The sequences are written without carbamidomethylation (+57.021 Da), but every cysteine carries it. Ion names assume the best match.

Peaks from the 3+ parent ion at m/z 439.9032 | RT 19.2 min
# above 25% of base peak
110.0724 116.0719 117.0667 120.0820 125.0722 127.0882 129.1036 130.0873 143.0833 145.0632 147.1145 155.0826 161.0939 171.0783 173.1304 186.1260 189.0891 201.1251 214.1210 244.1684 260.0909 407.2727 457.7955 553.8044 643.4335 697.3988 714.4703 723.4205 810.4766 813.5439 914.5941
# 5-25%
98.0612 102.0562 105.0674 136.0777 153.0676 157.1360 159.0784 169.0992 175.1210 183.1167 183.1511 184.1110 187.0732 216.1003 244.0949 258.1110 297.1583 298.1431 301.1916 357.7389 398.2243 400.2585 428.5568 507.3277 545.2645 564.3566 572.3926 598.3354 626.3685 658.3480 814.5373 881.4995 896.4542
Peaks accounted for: 147.1145 (y1), 244.1684 (y2), 545.2645 (y5), 658.3480 (y6), 896.4542 (y8), 553.8044 (y10(2+)), 129.1036 (y1-18), 130.0873 (y1-17), 184.1110 (a2), 102.0562 (E immonium), 110.0724 (H immonium)
Best hit: NPPITHLGDEPK 90%
Matched intensity: 19% | Bond coverage: 6 of 11 | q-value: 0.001 | Protein: Supervillin (SVIL, O95425) | Protein positions: 1005-1016 | Organism: Homo sapiens | Precursor neutral mass: 1316.688 Da | Order not shown by the fragments: N1-P2, P3-I4, T5-H6, G8-E10

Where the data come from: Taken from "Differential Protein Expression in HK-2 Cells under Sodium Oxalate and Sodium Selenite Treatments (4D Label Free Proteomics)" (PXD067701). Taxonomy: Homo sapiens. Digest: trypsin. Acquisition details: instrument Q Exactive, fragmentation HCD.